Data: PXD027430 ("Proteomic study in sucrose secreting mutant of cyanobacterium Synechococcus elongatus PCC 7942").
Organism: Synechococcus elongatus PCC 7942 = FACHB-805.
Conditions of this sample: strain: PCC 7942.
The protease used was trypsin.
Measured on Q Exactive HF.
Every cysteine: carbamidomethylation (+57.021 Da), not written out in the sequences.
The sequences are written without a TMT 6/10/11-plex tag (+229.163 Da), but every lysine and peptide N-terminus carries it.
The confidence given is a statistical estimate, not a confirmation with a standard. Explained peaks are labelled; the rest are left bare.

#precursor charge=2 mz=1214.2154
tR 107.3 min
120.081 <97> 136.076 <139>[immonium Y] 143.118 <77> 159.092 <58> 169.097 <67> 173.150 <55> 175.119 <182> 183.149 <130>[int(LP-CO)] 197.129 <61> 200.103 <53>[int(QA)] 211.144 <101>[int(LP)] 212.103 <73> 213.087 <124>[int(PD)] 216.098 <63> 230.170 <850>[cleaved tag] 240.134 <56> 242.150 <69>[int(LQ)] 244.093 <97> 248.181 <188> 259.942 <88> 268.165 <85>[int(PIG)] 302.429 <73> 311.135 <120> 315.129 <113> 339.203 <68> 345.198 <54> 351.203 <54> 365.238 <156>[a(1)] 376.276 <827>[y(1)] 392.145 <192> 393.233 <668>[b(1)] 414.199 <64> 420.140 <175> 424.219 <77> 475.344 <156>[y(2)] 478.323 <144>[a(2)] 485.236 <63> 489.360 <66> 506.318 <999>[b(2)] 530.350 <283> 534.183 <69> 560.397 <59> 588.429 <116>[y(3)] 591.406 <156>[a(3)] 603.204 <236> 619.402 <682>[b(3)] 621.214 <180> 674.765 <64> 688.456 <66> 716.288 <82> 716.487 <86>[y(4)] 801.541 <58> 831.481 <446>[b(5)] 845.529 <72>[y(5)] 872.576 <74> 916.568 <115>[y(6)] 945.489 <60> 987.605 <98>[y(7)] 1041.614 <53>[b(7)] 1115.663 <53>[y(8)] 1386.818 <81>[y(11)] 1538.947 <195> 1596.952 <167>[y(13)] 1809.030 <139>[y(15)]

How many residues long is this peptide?
It contains 18 residues.

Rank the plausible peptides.
* YLLPDPIGTLQAAEQLVK - 0.99

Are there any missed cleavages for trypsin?
Missed cleavages: none.

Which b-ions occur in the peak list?
b1, b2, b3, b5 and b7.